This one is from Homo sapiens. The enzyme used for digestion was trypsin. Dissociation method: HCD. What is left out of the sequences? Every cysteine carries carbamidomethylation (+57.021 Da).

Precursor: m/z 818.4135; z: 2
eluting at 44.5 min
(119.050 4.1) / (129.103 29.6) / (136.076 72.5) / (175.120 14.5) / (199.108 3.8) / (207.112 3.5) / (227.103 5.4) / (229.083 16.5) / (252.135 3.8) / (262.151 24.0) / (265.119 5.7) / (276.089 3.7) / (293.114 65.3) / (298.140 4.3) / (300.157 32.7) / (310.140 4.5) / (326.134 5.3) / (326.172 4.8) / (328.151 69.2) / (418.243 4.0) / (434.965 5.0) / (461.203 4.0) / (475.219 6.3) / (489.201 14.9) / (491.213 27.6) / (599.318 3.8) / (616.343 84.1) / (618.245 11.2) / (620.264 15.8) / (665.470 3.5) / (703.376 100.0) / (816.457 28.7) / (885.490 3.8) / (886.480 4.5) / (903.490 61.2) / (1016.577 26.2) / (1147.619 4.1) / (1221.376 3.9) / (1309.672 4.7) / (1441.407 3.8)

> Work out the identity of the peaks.
136.076 imm(Y), 175.120 y1, 199.108 internal PT, 229.083 b2, 262.151 y2, 265.119 internal YE-CO, 293.114 internal YE, 300.157 a3, 310.140 b3-H2O, 328.151 b3, 418.243 y4, 491.213 b4, 599.318 y6-NH3, 616.343 y6, 620.264 b5, 703.376 y7, 816.457 y8, 885.490 y9-H2O, 903.490 y9, 1016.577 y10

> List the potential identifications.
(+42.01)-EGVYEISLSPTGVSR
Conf.: 99%
Next best: none